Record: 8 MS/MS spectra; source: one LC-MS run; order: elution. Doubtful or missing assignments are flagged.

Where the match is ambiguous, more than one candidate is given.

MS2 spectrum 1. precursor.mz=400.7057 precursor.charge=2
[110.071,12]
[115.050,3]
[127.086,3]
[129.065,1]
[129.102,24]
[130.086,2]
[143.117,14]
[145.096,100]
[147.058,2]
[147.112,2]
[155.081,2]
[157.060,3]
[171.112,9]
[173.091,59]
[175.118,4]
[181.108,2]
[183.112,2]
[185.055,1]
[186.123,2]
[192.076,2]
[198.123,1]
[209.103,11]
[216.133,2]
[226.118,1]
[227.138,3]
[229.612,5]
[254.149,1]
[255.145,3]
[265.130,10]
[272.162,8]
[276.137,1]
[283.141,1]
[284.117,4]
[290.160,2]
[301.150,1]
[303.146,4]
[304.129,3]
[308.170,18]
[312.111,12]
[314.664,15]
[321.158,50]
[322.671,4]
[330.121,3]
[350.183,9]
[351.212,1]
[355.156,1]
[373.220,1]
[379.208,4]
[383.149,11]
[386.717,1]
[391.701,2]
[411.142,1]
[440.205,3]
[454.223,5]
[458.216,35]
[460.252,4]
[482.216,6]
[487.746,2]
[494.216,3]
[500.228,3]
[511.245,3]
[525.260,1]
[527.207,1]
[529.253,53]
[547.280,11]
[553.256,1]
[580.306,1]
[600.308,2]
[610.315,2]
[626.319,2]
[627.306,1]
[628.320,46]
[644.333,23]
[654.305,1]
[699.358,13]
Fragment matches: y1 at 147.11 | y2 at 321.16 | y3 at 458.22 | y4 at 529.25 | y4^2+ at 265.13 | y5 at 628.32 | y5^2+ at 314.66 | y6 at 699.36 | y6^2+ at 350.18 | b2 at 173.09 | b3 at 272.16 | b6 at 654.31 | y1-H2O at 129.10 | y1-NH3 at 130.09 | y2-H2O at 303.15 | y2-NH3 at 304.13 | y3-H2O at 440.21 | y4-H2O at 511.25 | b2-H2O at 155.08 | b3-H2O at 254.15 | a2 at 145.10 | p-H2O^2+ at 391.70 | int. AV-CO at 143.12 | int. AV at 171.11 | int. AH-CO at 181.11 | int. AH at 209.10 | int. HC[+71.0371]-CO at 284.12 | int. VAH at 308.17 | int. HC[+71.0371] at 312.11 | int. AVAH at 379.21 | int. AHC[+71.0371] at 383.15 | int. VAHC[+71.0371] at 482.22 | immonium H at 110.07
Candidate: TAVAHC[+71.0371]K (very likely)

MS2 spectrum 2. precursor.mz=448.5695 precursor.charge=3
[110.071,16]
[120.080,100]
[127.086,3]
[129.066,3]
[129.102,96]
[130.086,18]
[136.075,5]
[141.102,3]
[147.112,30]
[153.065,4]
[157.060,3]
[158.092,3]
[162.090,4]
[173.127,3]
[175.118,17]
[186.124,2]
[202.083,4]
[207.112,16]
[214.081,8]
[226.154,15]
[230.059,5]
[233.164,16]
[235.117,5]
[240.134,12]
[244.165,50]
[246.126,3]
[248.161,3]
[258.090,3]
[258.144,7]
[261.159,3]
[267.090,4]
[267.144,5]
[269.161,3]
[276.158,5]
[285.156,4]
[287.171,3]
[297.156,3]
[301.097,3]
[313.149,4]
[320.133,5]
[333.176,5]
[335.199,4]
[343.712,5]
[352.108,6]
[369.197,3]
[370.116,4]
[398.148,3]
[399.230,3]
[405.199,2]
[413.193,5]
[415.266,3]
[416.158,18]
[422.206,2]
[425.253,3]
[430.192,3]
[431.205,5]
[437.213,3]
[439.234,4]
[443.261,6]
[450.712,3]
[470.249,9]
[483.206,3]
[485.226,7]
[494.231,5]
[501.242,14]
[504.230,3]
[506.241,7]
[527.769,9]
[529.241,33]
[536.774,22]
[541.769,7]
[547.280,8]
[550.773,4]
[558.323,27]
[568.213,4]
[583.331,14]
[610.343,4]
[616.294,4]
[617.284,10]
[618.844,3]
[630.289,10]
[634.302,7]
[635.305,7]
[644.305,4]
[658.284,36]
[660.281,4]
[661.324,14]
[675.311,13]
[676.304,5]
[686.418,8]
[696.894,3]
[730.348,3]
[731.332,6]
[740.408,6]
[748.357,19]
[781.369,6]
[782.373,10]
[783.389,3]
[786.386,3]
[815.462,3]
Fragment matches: y1 at 147.11 | y2 at 244.17 | y6 at 558.32 | y7 at 686.42 | y7^2+ at 343.71 | y8 at 815.46 | b4 at 416.16 | b5 at 529.24 | b6 at 658.28 | b7 at 786.39 | b8^2+ at 422.21 | b9^2+ at 450.71 | b10^2+ at 494.23 | b11^2+ at 550.77 | y1-H2O at 129.10 | y1-NH3 at 130.09 | y2-H2O at 226.15 | y7-NH3^2+ at 335.20 | y8-H2O^2+ at 399.23 | b2-H2O at 258.09 | b4-H2O at 398.15 | b10-H2O^2+ at 485.23 | b11-H2O^2+ at 541.77 | a6 at 630.29 | int. GGS at 202.08 | int. GSL-H2O at 240.13 | int. GSL at 258.14
Candidate: M[Oxidation]QAS[Dehydrated]IEKGGSLPK (likely) or M[Oxidation]QASIE[Dehydrated]KGGSLPK (long shot)
Localization is not certain.

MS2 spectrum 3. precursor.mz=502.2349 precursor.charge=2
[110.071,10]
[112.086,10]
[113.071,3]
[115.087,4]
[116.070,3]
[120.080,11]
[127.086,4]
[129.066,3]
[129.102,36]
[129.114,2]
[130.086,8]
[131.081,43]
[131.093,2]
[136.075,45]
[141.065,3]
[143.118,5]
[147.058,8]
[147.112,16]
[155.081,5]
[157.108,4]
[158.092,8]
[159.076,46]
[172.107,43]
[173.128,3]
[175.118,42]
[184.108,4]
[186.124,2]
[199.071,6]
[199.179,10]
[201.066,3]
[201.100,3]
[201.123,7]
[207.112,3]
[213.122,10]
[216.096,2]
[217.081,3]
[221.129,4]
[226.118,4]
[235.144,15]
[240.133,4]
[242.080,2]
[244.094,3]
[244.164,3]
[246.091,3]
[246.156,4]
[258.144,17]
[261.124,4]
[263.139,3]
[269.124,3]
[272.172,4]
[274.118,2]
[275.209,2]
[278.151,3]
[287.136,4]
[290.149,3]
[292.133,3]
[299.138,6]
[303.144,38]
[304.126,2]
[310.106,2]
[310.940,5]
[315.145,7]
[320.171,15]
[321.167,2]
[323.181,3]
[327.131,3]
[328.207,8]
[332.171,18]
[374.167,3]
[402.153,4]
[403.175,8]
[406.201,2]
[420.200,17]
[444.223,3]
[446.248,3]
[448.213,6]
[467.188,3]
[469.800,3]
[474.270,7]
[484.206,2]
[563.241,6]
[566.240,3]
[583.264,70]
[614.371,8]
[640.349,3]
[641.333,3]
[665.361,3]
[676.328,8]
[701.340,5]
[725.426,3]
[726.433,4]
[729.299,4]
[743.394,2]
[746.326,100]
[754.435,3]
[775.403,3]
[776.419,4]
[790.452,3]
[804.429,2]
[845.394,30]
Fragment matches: y1 at 175.12 | y2 at 246.16 | y3 at 420.20 | y4 at 583.26 | y4^2+ at 292.13 | y5 at 746.33 | y6 at 845.39 | b2 at 159.08 | b3 at 258.14 | y1-H2O at 157.11 | y1-NH3 at 158.09 | y3-NH3 at 403.18 | y4-NH3 at 566.24 | y5-NH3 at 729.30 | b2-H2O at 141.07 | b3-H2O at 240.13 | a2 at 131.08 | int. VY-CO at 235.14 | int. C[+71.0371]A at 246.09 | int. VY at 263.14 | int. YY-CO at 299.14 | int. YY at 327.13 | immonium R-NH3 at 112.09 | immonium R at 129.11 | immonium Y at 136.08
Candidate: SAVYYC[+71.0371]AR (very likely)

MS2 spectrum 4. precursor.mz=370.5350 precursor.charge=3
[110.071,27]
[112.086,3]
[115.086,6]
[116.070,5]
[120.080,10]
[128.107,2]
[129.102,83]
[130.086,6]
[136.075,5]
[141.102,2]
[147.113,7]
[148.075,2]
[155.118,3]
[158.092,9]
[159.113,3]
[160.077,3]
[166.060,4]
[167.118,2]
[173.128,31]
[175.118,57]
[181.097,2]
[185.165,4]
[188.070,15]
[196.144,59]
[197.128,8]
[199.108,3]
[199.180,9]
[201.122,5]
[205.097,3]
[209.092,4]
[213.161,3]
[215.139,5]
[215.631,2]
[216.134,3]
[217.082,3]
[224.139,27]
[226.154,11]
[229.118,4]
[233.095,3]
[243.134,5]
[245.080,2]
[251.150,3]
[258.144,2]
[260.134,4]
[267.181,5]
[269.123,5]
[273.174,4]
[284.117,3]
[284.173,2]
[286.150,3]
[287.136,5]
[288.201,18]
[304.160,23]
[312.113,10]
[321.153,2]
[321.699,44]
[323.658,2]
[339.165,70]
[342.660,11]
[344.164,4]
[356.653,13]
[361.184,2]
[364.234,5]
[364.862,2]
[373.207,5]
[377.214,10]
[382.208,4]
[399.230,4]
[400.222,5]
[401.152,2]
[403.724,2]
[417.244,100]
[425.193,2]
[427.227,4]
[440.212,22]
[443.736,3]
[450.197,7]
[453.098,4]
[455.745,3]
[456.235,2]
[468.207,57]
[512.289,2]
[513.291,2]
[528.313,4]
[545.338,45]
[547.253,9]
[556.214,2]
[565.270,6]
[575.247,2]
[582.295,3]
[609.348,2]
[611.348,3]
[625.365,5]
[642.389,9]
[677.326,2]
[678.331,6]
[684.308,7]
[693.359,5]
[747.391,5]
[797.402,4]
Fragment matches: y1 at 175.12 | y2 at 304.16 | y3 at 417.24 | y4 at 545.34 | y4^2+ at 273.17 | y5 at 642.39 | y5^2+ at 321.70 | y6^2+ at 377.21 | b4 at 468.21 | b6 at 693.36 | b7^2+ at 403.72 | y1-NH3 at 158.09 | y2-H2O at 286.15 | y2-NH3 at 287.14 | y3-H2O at 399.23 | y4-NH3 at 528.31 | y5-NH3 at 625.37 | b2-H2O at 224.14 | b3-H2O at 339.17 | b4-H2O at 450.20 | b5-H2O at 547.25 | a4 at 440.21 | p-NH3^3+ at 364.86 | int. E[Dehydrated]P-CO at 181.10 | int. LD-CO at 201.12 | int. E[Dehydrated]P at 209.09 | int. LE-CO at 215.14 | int. PK at 226.15 | int. LD at 229.12 | int. LE at 243.13 | immonium R-NH3 at 112.09
Candidate: QLDE[Dehydrated]PKLER (toss-up) or QLD[Dehydrated]EPKLER (long shot)
Localization is not certain.

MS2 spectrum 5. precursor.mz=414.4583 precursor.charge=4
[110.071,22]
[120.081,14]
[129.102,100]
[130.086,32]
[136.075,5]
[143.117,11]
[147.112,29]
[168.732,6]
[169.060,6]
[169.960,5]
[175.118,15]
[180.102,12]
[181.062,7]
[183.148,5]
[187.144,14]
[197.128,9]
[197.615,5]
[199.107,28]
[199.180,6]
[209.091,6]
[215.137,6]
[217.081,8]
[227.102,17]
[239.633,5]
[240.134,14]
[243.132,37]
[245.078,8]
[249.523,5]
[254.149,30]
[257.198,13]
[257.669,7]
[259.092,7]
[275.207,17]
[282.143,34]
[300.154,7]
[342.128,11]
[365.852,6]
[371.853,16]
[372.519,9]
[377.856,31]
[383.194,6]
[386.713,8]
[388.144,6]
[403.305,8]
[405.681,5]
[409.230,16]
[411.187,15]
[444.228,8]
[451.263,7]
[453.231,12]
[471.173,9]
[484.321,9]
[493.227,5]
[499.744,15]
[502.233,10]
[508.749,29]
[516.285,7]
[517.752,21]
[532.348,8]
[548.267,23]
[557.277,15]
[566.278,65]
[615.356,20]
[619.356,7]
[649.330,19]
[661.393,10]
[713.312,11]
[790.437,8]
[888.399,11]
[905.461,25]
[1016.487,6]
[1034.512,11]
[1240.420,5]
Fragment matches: y1 at 147.11 | y2 at 275.21 | y3 at 403.31 | y4 at 532.35 | y5 at 661.39 | y6 at 790.44 | y7 at 905.46 | y7^2+ at 453.23 | y8 at 1034.51 | y8^2+ at 517.75 | y9^2+ at 566.28 | y9^3+ at 377.86 | b2 at 169.06 | b3 at 282.14 | b4 at 411.19 | y1-H2O at 129.10 | y1-NH3 at 130.09 | y2-H2O at 257.20 | y4-H2O^2+ at 257.67 | y6-H2O^2+ at 386.71 | y7-H2O^2+ at 444.23 | y8-H2O at 1016.49 | y8-H2O^2+ at 508.75 | y9-H2O^2+ at 557.28 | a3 at 254.15 | a4 at 383.19 | int. PE-CO at 199.11 | int. PE-H2O at 209.09 | int. LE-CO at 215.14 | int. ED-CO at 217.08 | int. PE at 227.10 | int. LE at 243.13 | int. ED at 245.08 | int. EE at 259.09 | int. GLE at 300.15 | int. PED at 342.13 | int. PEDE at 471.17
Candidate: [Glu->pyro-Glu]-EGLELPEDEEEKKK (likely)

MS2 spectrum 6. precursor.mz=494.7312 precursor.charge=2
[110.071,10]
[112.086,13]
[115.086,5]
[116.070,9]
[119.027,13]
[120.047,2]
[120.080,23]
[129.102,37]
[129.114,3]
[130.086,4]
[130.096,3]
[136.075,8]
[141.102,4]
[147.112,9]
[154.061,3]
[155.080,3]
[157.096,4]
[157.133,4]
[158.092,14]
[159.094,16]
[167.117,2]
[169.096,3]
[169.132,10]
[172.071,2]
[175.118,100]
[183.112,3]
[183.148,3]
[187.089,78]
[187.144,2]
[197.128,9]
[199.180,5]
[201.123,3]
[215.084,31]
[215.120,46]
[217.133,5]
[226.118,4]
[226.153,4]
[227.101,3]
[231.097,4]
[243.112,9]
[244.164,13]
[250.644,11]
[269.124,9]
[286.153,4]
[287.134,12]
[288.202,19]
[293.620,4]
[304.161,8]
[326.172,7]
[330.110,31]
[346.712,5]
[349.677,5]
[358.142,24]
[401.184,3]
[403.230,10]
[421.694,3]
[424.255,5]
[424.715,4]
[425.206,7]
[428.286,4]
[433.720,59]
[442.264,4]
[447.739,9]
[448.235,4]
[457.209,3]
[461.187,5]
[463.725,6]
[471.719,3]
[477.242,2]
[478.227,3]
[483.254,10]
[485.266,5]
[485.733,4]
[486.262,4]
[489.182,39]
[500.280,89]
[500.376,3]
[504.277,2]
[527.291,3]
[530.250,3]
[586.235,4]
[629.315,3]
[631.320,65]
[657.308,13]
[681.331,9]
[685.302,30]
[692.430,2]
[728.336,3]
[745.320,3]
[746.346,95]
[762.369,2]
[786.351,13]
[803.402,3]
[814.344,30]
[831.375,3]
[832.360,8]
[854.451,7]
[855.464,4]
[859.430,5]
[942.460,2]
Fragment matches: no assignments
Candidate: not identified

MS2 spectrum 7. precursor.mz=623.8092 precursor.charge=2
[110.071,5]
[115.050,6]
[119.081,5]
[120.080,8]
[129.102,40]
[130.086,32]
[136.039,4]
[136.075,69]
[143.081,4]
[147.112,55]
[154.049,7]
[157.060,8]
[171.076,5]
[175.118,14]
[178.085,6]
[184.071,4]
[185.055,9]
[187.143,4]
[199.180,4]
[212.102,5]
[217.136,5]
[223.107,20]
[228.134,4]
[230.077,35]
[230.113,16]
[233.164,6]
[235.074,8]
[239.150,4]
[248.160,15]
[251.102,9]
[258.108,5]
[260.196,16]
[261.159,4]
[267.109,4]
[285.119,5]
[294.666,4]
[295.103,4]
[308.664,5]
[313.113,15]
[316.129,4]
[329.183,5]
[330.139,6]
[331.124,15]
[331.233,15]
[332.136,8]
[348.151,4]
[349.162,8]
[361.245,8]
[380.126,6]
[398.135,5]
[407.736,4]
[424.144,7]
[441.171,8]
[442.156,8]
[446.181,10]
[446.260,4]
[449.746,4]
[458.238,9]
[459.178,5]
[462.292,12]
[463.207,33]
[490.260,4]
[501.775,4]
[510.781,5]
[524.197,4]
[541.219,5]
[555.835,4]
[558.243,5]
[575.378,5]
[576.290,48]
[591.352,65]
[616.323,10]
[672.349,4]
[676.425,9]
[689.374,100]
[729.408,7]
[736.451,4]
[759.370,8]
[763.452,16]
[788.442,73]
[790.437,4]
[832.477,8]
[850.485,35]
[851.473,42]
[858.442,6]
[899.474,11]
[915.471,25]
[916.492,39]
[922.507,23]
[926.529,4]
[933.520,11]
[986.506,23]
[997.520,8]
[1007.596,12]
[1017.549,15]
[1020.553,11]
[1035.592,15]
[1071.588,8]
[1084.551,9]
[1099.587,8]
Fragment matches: y1 at 175.12 | y2 at 349.16 | y3 at 463.21 | y4 at 576.29 | y5 at 689.37 | y6 at 788.44 | y7 at 916.49 | y8 at 1017.55 | b2 at 230.08 | b3 at 331.12 | b4 at 459.18 | b5 at 558.24 | y2-NH3 at 332.14 | y3-NH3 at 446.18 | y5-NH3 at 672.35 | y7-NH3 at 899.47 | b3-H2O at 313.11 | b4-H2O at 441.17 | b4-NH3 at 442.16 | b5-NH3 at 541.22 | int. TQV at 329.18
Candidate: NN[+0.9840]TQVLINC[+71.0371]R (likely) or N[+0.9840]NTQVLINC[+71.0371]R (long shot)
Localization is not certain.

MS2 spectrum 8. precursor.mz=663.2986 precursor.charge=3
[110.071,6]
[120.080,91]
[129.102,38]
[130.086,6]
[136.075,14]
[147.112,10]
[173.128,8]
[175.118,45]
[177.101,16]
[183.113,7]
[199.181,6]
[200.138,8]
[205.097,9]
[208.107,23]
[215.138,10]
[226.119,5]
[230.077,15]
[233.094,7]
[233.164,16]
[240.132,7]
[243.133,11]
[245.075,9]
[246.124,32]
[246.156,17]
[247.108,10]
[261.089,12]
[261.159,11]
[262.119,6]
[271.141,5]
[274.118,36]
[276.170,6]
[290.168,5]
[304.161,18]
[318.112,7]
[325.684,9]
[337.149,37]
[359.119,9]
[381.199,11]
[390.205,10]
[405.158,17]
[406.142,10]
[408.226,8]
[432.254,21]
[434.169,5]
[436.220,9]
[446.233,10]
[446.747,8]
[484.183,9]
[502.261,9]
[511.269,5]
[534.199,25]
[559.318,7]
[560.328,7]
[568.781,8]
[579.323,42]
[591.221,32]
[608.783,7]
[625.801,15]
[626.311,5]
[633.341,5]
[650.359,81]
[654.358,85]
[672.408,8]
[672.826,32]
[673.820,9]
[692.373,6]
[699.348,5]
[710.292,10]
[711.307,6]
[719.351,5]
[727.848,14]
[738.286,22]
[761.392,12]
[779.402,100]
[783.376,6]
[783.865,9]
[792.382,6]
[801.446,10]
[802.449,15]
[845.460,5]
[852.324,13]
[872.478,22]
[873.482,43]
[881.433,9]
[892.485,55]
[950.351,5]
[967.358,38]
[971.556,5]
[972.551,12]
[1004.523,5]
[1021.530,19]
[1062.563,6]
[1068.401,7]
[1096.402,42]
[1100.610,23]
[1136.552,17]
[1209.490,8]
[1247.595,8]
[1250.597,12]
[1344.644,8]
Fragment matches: y1 at 175.12 | y2 at 304.16 | y3 at 432.25 | y4 at 579.32 | y4^2+ at 290.17 | y5 at 650.36 | y5^2+ at 325.68 | y6 at 779.40 | y6^2+ at 390.21 | y7 at 892.49 | y7^2+ at 446.75 | y8 at 1021.53 | y8^2+ at 511.27 | y9 at 1136.55 | y9^2+ at 568.78 | y10 at 1250.60 | y10^2+ at 625.80 | y12^2+ at 727.85 | b4 at 534.20 | b5 at 591.22 | b6 at 738.29 | b7 at 852.32 | b8 at 967.36 | b9 at 1096.40 | b10 at 1209.49 | y6-H2O at 761.39 | y6-H2O^2+ at 381.20 | y8-H2O^2+ at 502.26 | b2-H2O at 274.12 | b3-H2O at 405.16 | b3-NH3 at 406.14 | a6 at 710.29 | a9 at 1068.40 | int. GF-CO at 177.10 | int. GF at 205.10 | int. EL-CO at 215.14 | int. ND at 230.08 | int. EL at 243.13 | int. DE at 245.08 | int. FN at 262.12 | int. FK at 276.17 | int. NDE at 359.12 | immonium F at 120.08 | immonium Y at 136.08
Candidate: QYME[Dehydrated]GFNDELEAFKER (very likely)
Molecular formula: C88H126N22O29S
Calculated mass: 1986.8782 Da
Error: -2.1 ppm
Intensity explained: 58%

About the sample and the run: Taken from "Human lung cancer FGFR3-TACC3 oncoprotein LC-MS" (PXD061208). Sampled organism(s): Homo sapiens. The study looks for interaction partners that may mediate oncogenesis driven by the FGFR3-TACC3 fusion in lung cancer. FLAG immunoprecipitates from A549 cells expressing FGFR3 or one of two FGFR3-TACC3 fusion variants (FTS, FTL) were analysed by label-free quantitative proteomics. Sample details: strain: A549; material: cell lysate immunoprecipitate; genotype: FGFR3 overexpression; extract: anti-FLAG immunoprecipitation. The protease used was trypsin. How were the spectra acquired? On Orbitrap Exploris 480, using HCD.